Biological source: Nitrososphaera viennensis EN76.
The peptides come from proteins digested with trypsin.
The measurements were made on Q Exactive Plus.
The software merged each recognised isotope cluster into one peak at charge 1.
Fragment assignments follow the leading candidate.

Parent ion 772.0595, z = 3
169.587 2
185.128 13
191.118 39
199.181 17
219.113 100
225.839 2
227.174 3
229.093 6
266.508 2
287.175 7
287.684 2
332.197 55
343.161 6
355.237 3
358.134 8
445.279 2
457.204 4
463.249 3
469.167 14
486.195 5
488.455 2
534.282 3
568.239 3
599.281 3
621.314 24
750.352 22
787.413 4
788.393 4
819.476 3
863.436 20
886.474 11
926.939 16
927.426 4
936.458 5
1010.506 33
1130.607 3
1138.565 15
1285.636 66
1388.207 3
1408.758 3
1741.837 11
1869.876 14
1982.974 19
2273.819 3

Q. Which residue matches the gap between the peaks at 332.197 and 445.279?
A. The spacing comes out at 113.082. That corresponds to leucine or isoleucine (L/I), residue mass 113.084.

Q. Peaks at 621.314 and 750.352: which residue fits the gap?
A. Gap of 129.038 observed, consistent with residue mass 129.043 for glutamate (E).

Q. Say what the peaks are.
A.
ion	m/z
b2	219.113
y10	1285.636
b3	332.197
a2	191.118
y8	1010.506
y5	621.314
y6	750.352
y7	863.436
y16	1982.974
int. II-28	199.181
y15-17^2	926.939
y9	1138.565
y15	1869.876
int. AI	185.128
y14	1741.837
int. NNE	358.134
int. NEV	343.161
int. NN	229.093
int. QNNE	486.195
int. NNEV	457.204
y4	534.282
int. II	227.174
y3	463.249
b4	445.279

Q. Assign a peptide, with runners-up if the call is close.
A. {"FAIIQNNEVFQFLESAC[Carbamidomethyl]RK": "confident, 99%"}